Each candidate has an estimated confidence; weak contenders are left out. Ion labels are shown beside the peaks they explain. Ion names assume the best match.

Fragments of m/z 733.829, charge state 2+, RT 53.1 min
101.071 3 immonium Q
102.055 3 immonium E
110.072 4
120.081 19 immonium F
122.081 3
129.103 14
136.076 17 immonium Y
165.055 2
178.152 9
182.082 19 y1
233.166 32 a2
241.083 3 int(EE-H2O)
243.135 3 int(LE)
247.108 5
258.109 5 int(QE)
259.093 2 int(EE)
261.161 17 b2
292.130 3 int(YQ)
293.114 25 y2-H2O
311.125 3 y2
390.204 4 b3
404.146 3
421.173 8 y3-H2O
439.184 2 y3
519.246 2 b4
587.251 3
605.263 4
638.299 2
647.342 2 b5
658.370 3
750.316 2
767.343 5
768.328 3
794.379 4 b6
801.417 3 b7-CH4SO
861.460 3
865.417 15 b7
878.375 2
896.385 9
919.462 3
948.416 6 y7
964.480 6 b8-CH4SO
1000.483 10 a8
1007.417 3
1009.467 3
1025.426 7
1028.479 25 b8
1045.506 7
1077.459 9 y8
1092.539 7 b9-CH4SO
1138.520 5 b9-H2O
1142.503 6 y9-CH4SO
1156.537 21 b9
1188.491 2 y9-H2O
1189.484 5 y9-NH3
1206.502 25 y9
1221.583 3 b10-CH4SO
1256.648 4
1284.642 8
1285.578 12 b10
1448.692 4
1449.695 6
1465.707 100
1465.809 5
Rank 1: FLEEKM(ox)AYQEY
How sure: 0.99
Other contenders: none close
PTMs: oxidation on M6
Matched intensity: 60%
Bond coverage: 9 of 10
Taxon: Homo sapiens
Order taken from the database: F1-L2

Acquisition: The sample was taken from Homo sapiens. HLA class I complexes immunoprecipitated with W6/32 antibody, eluted with acetic acid, peptides separated on ProSwift RP-1S into two pooled fractions (even/odd), label-free, Orbitrap Fusion Lumos. Proteolytic digestion was not part of the sample preparation. The experiment used Orbitrap Fusion Lumos as its mass spectrometer.